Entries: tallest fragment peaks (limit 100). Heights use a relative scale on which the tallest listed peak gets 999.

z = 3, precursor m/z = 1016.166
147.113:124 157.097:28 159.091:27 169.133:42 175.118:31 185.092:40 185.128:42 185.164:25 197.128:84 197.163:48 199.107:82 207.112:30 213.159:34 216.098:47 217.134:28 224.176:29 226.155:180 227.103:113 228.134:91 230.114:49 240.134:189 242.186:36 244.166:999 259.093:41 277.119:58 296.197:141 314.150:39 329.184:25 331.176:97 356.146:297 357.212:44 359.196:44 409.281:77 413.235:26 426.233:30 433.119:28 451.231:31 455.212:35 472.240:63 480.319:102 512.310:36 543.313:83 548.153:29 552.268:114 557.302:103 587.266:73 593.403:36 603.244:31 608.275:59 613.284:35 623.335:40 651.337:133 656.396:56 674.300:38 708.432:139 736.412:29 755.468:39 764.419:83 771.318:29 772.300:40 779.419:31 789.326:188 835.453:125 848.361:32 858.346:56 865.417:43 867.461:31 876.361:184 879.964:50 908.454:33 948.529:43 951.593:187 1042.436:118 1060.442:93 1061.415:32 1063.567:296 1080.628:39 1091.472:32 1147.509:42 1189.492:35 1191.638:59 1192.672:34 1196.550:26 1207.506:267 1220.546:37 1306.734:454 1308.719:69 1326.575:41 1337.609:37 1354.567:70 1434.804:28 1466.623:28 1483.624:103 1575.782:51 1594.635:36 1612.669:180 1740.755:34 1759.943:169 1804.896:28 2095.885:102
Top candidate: KLDDDSDSPSFFEEKPEEPVVLALDPK, probability 99%
PTMs: none | Calculated mass: 3045.4706 Da | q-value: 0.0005 | Source protein: Activity-dependent neuroprotector homeobox protein (ADNP, Q9H2P0) | Taxon: Homo sapiens
Annotated peaks: 244.166 y2, 1306.734 y12, 356.146 int PEE, 1207.506 b11, 789.326 b7, 951.593 y9, 876.361 b8, 226.155 y2-H2O, 1612.669 b14, 296.197 int PVV, 651.337 int PEEPVV, 147.113 y1, 1042.436 b10-H2O, 552.268 int PEEPV, 227.103 int PE, 1483.624 b13, 480.319 int PVVLA, 2095.885 b18, 1060.442 b10, 197.128 int PV, 543.313 y5, 199.107 int PE-CO, 409.281 int PVVL, 587.266 b5, 1354.567 b12, 472.240 b4, 608.275 int PSFFE, 277.119 int FE, 656.396 y6, 858.346 b8-H2O, 357.212 b3, 359.196 y3, 169.133 int PV-CO, 185.128 int LA, 259.093 int EE, 772.300 b7-NH3, 185.092 int SP, 1080.628 y10, 755.468 y7, 674.300 b6, 593.403 int PVVLAL, 242.186 b2, 1594.635 b14-H2O, 455.212 b4-NH3, 1189.492 b11-H2O, 213.159 int VL, 1740.755 b15, 848.361 a8, 771.318 b7-H2O, 224.176 b2-H2O, 433.119 int DDDS, 157.097 int SP-CO, 1434.804 y13, 185.164 int VL-CO

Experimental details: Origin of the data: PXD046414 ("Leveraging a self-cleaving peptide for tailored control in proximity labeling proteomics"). The sample was obtained from Homo sapiens. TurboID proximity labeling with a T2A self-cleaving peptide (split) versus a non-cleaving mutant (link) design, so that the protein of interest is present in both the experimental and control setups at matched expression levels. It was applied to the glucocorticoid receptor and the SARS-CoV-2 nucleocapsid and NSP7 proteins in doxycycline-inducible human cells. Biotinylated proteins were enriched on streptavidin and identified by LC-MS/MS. The sample: material: cells; extract: streptavidin pull-down of biotinylated proteins. Enzyme used for proteolysis: trypsin. Instrument | Q Exactive HF. These are deconvoluted peaks, so an ion of higher charge, the precursor included, can appear at its 1+ m/z.